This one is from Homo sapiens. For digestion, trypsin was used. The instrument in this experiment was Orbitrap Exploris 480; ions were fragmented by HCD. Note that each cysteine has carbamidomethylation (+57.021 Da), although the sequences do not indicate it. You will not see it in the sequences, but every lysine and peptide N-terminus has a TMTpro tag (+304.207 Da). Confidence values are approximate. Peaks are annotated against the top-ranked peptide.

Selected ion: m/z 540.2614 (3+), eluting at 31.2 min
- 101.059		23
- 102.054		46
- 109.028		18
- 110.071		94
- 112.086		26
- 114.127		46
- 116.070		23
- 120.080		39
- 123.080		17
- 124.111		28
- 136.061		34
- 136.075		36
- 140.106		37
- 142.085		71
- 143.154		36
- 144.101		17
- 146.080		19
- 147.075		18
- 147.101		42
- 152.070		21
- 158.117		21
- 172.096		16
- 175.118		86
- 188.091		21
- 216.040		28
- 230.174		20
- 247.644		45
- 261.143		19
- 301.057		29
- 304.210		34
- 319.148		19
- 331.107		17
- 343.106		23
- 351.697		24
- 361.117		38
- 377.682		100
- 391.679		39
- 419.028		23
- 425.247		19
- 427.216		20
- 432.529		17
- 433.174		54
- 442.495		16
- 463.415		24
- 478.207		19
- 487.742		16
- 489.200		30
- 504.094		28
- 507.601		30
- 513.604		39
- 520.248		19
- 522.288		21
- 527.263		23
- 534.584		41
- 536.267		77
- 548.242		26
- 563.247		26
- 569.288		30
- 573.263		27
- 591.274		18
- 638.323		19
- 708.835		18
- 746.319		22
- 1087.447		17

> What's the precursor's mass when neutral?
The value is 1617.762 Da, the product of (m/z − 1.00728) and 3.

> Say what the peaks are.
* 175.118 = y(1)
* 247.644 = y(3)^2+
* 487.742 = y(7)^2+
* 536.267 = y(8)^2+
* 548.242 = b(1)
* 391.679 = b(3)^2+
* 563.247 = b(6)^2+
* 527.263 = y(8)-H2O^2+
* 520.248 = a(1)
* 507.601 = parent-H3PO4^3+
* 534.584 = parent-NH3^3+
* 102.054 = immonium E
* 110.071 = immonium H
* 112.086 = immonium R-NH3
* 136.075 = immonium Y
* 216.040 = immonium Y(ph)

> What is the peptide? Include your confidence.
Y(+79.97)PHVEDYRR - 98%

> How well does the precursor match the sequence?
m/z calculated: 540.2615. Resulting error: -0.1 ppm.